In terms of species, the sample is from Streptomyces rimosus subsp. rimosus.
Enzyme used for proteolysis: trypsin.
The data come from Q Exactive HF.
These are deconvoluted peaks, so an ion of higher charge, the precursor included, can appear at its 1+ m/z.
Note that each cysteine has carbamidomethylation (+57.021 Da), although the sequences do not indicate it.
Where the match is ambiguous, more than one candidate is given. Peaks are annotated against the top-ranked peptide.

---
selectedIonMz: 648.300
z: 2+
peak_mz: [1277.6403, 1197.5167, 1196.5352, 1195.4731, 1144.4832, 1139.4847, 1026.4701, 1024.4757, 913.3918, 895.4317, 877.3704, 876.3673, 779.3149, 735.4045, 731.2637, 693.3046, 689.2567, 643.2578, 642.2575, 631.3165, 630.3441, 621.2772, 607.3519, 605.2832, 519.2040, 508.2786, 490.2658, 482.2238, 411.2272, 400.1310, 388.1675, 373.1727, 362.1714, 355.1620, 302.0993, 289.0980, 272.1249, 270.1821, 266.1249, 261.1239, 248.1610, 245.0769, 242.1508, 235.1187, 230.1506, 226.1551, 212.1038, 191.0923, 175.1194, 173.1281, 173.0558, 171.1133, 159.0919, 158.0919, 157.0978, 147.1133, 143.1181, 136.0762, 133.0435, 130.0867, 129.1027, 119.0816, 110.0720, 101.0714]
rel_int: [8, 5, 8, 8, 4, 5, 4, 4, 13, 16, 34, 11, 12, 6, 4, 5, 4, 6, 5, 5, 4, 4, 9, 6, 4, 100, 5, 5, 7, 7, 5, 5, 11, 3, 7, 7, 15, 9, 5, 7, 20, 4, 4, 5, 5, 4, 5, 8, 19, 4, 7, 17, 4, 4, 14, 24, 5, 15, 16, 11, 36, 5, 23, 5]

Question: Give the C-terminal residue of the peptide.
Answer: K, that is, lysine.

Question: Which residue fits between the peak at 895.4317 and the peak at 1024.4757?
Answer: Gap of 129.0440 observed, consistent with residue mass 129.0426 for glutamate (E).

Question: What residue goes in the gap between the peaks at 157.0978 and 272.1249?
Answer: The two peaks differ by 115.0271; this matches aspartate (D), residue mass 115.0269.

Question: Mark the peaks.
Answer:
147.1133 → y1 +K
248.1610 → y2 +T
411.2272 → y3 +Y
508.2786 → y4 +P
607.3519 → y5 +V
735.4045 → y6 +Q
895.4317 → y7 +C
1024.4757 → y8 +E
1196.5352 → y10 +GD
157.0978 → b2 +VG
272.1249 → b3 +D
689.2567 → b6 +ECQ
130.0867 → y1-NH3
230.1506 → y2-H2O
490.2658 → y4-H2O
129.1027 → a2
173.0558 → int GD
245.0769 → int DE
261.1239 → int PY
289.0980 → int CQ
302.0993 → int GDE
362.1714 → int PYT
388.1675 → int CQV
101.0714 → imm. Q
133.0435 → imm. C(cam)
136.0762 → imm. Y

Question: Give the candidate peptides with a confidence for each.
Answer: VGDECQVPYTK (prob. 99%)

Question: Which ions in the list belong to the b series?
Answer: b2, b3 and b6.

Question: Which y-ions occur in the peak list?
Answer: y1, y2, y3, y4, y5, y6, y7, y8 and y10.